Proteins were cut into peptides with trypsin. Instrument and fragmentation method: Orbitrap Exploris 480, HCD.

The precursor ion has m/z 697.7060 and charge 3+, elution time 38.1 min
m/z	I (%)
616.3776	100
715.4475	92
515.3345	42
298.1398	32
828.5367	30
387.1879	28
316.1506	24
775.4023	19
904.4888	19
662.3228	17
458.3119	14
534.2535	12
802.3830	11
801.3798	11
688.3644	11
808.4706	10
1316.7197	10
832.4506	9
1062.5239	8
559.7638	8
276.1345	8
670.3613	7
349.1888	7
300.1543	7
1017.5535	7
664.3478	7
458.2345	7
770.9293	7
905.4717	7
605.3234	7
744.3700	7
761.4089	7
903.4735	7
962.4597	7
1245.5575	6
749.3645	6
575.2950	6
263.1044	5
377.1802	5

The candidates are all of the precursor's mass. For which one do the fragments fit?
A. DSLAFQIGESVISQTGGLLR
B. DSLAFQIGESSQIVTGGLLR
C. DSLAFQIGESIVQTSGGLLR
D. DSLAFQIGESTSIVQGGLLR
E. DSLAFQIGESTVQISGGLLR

B, which is DSLAFQIGESSQIVTGGLLR.

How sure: near certain, 99%
Assigned peaks: {"y4": 458.31, "y5": 515.33, "y6": 616.38, "y7": 715.45, "y8": 828.54, "y13": 1316.72, "b3": 316.15, "b4": 387.19, "b5": 534.25, "b6": 662.32, "b7": 775.40, "y15-NH3++": 770.93, "b3-H2O": 298.14, "b12-H2O": 1245.56, "int(FQ)": 276.13, "int(IGE)": 300.15}